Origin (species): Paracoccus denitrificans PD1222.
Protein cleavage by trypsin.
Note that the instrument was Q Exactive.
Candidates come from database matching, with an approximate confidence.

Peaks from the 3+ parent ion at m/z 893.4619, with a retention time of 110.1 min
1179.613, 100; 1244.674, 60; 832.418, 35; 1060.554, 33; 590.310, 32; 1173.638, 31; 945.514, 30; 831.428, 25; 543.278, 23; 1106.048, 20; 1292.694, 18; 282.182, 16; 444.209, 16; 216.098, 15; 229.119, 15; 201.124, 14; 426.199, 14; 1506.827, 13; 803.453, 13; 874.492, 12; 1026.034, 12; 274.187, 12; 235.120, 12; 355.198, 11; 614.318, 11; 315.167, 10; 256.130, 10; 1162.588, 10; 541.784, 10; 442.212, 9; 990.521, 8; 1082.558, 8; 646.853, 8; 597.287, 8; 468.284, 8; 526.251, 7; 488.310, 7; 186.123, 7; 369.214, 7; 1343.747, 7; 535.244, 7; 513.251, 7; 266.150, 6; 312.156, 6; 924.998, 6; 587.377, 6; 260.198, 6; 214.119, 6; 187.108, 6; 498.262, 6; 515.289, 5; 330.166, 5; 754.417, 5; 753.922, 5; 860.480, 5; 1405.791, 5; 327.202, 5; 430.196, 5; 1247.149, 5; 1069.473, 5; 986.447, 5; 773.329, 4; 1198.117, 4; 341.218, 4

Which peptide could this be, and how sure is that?
1. VSPALC[Carbamidomethyl]AMENVTLLPHLGTAAEEVR (very strong, 99%)

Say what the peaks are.
274.19 y2, 832.42 y8, 945.51 y9, 1082.56 y10, 541.78 y10^2+, 1179.61 y11, 590.31 y11^2+, 1292.69 y12, 646.85 y12^2+, 1405.79 y13, 1506.83 y14, 753.92 y14^2+, 803.45 y15^2+, 860.48 y16^2+, 925.00 y17^2+, 990.52 y18^2+, 1026.03 y19^2+, 1106.05 y20^2+, 1162.59 y21^2+, 1198.12 y22^2+, 831.43 y23^3+, 187.11 b2, 355.20 b4, 468.28 b5, 266.15 b3-H2O, 327.20 a4, 186.12 internal-NV-CO, 201.12 internal-VT, 214.12 internal-NV, 235.12 internal-PH, 256.13 internal-SPA, 282.18 internal-PAL, 315.17 internal-NVT, 369.21 internal-SPAL, 442.21 internal-PALC[Carbamidomethyl], 513.25 internal-PALC[Carbamidomethyl]A, 754.42 y14^2+ 13C
Probable second peptide in the scan: DITNVALDAATDVEVLK/2 at m/z 893.98, with 229.12 b2, 260.20 y2, 330.17 b3, 444.21 b4, 488.31 y4, 543.28 b5, 587.38 y5, 614.32 b6, 874.49 y8, 1060.55 y10, 1173.64 y11, 1244.67 y12, 1343.75 y13